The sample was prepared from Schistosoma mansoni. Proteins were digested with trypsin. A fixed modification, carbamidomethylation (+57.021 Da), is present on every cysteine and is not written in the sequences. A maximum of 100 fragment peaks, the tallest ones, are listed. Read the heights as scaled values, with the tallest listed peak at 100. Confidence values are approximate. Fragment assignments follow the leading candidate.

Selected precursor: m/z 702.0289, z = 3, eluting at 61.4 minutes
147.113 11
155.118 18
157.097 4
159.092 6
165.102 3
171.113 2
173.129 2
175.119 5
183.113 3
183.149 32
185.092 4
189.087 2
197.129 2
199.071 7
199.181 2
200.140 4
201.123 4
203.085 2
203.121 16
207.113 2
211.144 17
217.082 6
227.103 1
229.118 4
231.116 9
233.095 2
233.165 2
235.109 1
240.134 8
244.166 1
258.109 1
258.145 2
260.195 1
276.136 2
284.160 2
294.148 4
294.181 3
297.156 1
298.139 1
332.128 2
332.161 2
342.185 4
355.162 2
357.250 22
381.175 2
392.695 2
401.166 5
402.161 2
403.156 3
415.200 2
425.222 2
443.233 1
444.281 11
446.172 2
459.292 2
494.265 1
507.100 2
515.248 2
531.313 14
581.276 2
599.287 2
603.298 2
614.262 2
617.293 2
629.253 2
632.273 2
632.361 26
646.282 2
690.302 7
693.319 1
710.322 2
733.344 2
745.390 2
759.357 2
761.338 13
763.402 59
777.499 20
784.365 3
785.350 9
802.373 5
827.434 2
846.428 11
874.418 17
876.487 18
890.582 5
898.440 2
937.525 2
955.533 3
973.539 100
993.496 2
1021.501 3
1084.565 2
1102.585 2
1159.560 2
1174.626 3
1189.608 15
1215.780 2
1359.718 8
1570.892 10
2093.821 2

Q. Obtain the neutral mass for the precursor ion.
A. 2103.065 Da, the result of (m/z minus 1.00728) times 3.

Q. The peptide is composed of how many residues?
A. 20 amino acid residues.

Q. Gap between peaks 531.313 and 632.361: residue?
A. Subtraction gives 101.048, which matches the residue mass of threonine (T) (101.048).

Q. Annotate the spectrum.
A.
y(1): 147.113
internal-SP-CO: 157.097
internal-LG: 171.113
internal-SL-CO: 173.129
internal-SL-H2O: 183.113
internal-PL-CO: 183.149
internal-SP: 185.092
internal-TS: 189.087
internal-SE-H2O: 199.071
internal-SL: 201.123
internal-MA: 203.085
a(2): 203.121
internal-PL: 211.144
internal-SE: 217.082
internal-EP: 227.103
b(2): 231.116
internal-MT: 233.095
internal-SLG-H2O: 240.134
internal-SLG: 258.145
y(2): 260.195
internal-MAE: 332.128
internal-PLM: 342.185
y(3): 357.250
internal-AENS: 402.161
internal-PLMT: 443.233
y(4): 444.281
internal-MAEN: 446.172
y(5): 531.313
b(6)-H2O: 614.262
internal-PLMTSS: 617.293
b(6): 632.273
y(6): 632.361
y(7)-H2O: 745.390
y(7): 763.402
b(8)-H2O: 784.365
b(8)-NH3: 785.350
b(8): 802.373
y(8): 876.487
b(9)-NH3: 898.440
y(9)-H2O: 955.533
y(9): 973.539
y(10)-H2O: 1084.565
y(10): 1102.585
y(11): 1189.608
y(13): 1359.718

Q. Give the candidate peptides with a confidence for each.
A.
1. VMAENSLGLSEPLMTSSPIK (confident, 99%)